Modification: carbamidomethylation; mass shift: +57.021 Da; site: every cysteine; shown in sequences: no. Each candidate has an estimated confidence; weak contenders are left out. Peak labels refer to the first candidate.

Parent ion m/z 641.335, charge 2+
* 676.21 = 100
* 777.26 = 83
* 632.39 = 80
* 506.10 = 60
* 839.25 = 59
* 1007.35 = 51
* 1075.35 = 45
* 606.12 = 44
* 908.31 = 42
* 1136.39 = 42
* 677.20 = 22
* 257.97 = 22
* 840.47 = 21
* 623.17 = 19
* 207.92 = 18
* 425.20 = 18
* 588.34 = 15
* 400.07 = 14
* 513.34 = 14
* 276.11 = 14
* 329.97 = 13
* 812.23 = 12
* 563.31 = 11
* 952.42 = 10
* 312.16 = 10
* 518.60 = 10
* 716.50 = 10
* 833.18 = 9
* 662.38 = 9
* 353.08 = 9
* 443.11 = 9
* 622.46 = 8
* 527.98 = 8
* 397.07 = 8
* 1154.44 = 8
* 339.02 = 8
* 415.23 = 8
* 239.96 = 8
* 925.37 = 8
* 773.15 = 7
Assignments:
- 312.16: b(3)-H2O
- 329.97: b(3)
- 339.02: y(6)^2+
- 415.23: a(4)
- 425.20: b(4)-H2O
- 443.11: b(4)
- 588.34: b(5)-H2O
- 606.12: b(5)
- 632.39: precursor-H2O^2+
- 676.21: y(6)
- 677.20: y(6) isotope
- 839.25: y(7)
- 952.42: y(8)
Best candidate: LDTLYPGMMLK (fairly confident, 90%)
Modified residues: none; Explained intensity: 41%; Backbone bonds with an ion: 3 of 10; Source protein: Single-stranded-DNA-specific exonuclease RecJ (recJ, P21893); Location: 415-425; Species: Escherichia coli; Precursor neutral mass: 1280.655 Da

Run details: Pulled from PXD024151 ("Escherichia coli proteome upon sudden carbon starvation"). Origin (species): Escherichia coli. Sample details: material: cells. The digesting enzyme was trypsin. Instrument: LTQ Orbitrap Elite (fragmentation by CID). Expect fragment mass errors of up to 0.5 m/z.